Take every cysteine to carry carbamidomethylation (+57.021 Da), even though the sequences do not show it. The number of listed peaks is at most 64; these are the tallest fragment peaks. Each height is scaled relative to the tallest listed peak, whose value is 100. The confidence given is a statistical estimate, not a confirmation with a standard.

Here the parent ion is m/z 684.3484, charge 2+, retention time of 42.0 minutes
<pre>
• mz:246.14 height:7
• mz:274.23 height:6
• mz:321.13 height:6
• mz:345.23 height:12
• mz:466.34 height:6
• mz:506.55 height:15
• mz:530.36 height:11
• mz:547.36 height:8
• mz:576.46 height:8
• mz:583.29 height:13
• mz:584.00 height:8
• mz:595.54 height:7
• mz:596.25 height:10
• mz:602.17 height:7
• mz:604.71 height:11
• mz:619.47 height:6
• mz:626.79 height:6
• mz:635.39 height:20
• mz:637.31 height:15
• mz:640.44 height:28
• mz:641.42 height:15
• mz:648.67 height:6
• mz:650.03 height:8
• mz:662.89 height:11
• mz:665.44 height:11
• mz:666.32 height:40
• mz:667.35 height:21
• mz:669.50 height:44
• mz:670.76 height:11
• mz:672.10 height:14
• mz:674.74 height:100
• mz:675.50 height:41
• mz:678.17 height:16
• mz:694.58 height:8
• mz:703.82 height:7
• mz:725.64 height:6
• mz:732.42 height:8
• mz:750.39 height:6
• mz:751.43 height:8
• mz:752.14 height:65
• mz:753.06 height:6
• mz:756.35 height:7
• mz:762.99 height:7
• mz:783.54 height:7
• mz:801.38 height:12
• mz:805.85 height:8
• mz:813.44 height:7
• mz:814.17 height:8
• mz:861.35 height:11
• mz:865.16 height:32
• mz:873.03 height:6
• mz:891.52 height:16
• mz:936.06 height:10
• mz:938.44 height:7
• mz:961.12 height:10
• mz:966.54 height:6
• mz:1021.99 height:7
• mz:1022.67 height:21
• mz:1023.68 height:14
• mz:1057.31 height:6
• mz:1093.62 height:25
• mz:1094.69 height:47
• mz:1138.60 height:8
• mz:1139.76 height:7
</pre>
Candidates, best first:
1. CIASNQVEALEK[Label:13C(6)] 98%
Modified residues: a heavy SILAC label on K12
Elemental formula: C50[13C]6H96N16O21S
Error: -2.6 ppm
Matched intensity: 12%
Bond coverage: 6 of 11
Protein's organism: Mus musculus
Precursor neutral mass: 1366.682 Da
Order taken from the database: S4-Q6, A9-K12
Fragment assignments: {"1094.69": "y10", "345.23": "b3", "604.71": "y11++", "694.58": "y6", "756.35": "b7-NH3", "595.54": "y5", "246.14": "a2", "466.34": "y4", "274.23": "b2"}

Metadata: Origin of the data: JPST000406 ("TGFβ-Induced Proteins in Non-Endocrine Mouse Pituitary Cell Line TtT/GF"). The sample is from Mus musculus. Protease used: trypsin. Tandem mass spectra were obtained on LTQ Orbitrap. Low-resolution MS/MS; allow 0.5 m/z on fragment masses.